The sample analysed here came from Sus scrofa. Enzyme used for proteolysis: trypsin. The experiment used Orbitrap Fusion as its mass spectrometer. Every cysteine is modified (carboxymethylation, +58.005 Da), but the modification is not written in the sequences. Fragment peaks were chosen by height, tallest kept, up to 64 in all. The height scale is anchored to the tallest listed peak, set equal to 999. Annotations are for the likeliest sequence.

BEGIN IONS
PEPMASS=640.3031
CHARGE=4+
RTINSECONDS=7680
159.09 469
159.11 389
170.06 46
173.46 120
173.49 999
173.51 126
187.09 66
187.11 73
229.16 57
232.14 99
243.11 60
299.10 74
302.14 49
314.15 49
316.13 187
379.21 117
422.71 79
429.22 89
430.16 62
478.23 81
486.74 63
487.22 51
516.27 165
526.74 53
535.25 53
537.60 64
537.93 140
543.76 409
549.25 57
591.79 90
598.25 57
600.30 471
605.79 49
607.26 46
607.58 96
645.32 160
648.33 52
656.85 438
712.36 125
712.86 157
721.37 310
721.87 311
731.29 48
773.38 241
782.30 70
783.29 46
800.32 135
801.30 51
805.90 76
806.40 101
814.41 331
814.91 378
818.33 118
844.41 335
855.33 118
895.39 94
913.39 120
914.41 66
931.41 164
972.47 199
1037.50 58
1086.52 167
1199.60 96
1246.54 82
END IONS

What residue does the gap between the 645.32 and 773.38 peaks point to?
Subtraction gives 128.06, which matches the residue mass of glutamine (Q) (128.06).

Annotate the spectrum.
232.14	y2 +GR
379.21	y3 +F
516.27	y4 +H
645.32	y5 +E
773.38	y6 +Q
844.41	y7 +A
422.71	y7^2
972.47	y8 +Q
486.74	y8^2
1086.52	y9 +N
543.76	y9^2
1199.60	y10 +L
600.30	y10^2
656.85	y11^2 +L
721.37	y12^2 +E
814.41	y13^2 +W
648.33	y16^3 +DSI
187.11	b2 +SV
302.14	b3 +D
487.22	b5 +GQ
731.29	b7 +ED
818.33	b8 +S
931.41	b9 +I
1246.54	b11 +WE
478.23	y8-NH3^2
535.25	y9-NH3^2
591.79	y10-NH3^2
712.36	y12-H2O^2
805.90	y13-NH3^2
598.25	b6-H2O
800.32	b8-H2O
913.39	b9-H2O
159.11	a2
243.11	internal NQ
314.15	internal NQA
316.13	internal WE
429.22	internal IWE
430.16	internal DGQE
159.09	imm W
712.86	y12-H2O^2 13C
721.87	y12^2 13C
806.40	y13-NH3^2 13C
814.91	y13^2 13C

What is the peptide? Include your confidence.
SVDGQEDSIWELLNQAQEHFGR 99%

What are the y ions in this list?
y2, y3, y4, y5, y6, y7, y8, y9, y10, y11, y12, y13 and y16.

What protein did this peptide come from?
Serotransferrin (TF, P09571), residues 259 to 280 (not unique: other genes encoding it, 30).

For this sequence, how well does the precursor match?
Calc. m/z 640.3031, error 0.0 ppm.

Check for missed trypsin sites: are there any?
None were missed.